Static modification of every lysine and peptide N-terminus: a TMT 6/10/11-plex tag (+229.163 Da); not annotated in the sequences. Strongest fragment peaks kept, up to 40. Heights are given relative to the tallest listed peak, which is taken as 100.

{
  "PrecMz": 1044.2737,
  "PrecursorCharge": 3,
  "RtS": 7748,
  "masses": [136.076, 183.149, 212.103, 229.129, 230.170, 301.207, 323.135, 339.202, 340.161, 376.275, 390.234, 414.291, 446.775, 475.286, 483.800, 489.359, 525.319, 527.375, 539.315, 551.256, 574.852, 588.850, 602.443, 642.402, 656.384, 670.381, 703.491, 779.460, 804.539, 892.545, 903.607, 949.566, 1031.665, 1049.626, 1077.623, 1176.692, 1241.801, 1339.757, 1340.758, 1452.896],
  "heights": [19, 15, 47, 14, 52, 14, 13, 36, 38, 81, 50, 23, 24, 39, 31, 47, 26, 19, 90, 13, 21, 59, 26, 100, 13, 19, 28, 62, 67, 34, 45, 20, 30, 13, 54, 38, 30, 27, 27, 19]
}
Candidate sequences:
#1 AIIDHLGQVYPNQPNPLQVTTLLK, high, 99%
Modified residues: only the fixed ones | Chemical formula: C138[13C]8H238N34[15N]2O39 | Theoretical neutral mass: 3129.7956 Da | Matched intensity: 91% | Bonds covered: 19 of 23 | From protein: Suppressor of fused homolog (Su(fu), Q9VG38) | Residues: 20-43 | Measured neutral mass: 3129.799 Da | Residues the ladder does not order: P11-Q13, P14-N15, P16-L17
Fragment annotation: 136.076 imm(Y), 212.103 PN internal, 230.170 intact tag, 301.207 b1+, 339.202 PLQ internal, 340.161 PNQ internal, 376.275 y1+, 390.234 b5++, 414.291 b2+, 446.775 b6++, 475.286 b7++, 489.359 y2+, 527.375 b3+, 539.315 b8++, 551.256 PNQPN internal, 588.850 b9++, 602.443 y3+, 642.402 b4+, 670.381 b10++, 703.491 y4+, 779.460 b5+, 804.539 y5+, 892.545 b6+, 903.607 y6+, 949.566 b7+, 1031.665 y7+, 1049.626 a8+, 1077.623 b8+, 1176.692 b9+, 1241.801 y9+, 1339.757 b10+, 1340.758 b10+ isotope, 1452.896 y11+

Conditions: Organism(s): Drosophila melanogaster. Experimental condition: run type: fraction series; strain: w1118; material: thorax (skeletal muscle), male; mixed conditions: age 1 week and 8 weeks; fraction: 12. The protease here was trypsin. The peptide ions were fragmented by HCD; the mass spectrometer was Orbitrap Fusion.